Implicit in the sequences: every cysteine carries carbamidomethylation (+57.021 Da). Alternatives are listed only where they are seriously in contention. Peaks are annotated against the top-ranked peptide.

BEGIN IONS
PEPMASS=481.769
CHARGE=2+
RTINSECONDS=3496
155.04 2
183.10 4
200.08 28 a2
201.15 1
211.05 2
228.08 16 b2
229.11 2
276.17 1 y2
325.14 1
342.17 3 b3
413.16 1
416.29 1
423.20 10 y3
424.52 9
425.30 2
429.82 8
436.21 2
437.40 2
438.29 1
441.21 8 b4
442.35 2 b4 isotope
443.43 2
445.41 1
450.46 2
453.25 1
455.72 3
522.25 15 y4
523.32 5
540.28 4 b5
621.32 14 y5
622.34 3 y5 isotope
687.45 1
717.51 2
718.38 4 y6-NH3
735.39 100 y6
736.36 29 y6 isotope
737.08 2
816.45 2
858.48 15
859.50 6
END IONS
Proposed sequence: NINVVFEK, secure, 99%
PTMs: none; Monoisotopic mass: 961.5233 Da; Cleavages seen: 5 of 7; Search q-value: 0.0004; Source protein: Energy-coupling factor transporter ATP-binding protein EcfA1 (ecfA1, Q601T5); Residues: 22-29; Protein's organism: Mesomycoplasma hyopneumoniae; Residues the ladder does not order: N1-I2, E7-K8

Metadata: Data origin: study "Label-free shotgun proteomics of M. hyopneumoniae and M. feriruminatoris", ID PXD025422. Species in the dataset: Mesomycoplasma hyopneumoniae 232 and Mycoplasma feriruminatoris. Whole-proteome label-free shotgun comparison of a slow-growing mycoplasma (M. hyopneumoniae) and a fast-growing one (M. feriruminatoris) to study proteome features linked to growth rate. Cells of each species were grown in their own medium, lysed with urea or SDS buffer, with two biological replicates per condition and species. Sample details: strain: 232; material: cells; medium: Hayflick medium without glucose with 0.5% sodium pyruvate; time: 48 h growth. The protein sample was treated with trypsin for digestion. Recorded with CID fragmentation (instrument: LTQ Orbitrap Velos). Fragment tolerance: 0.5 m/z.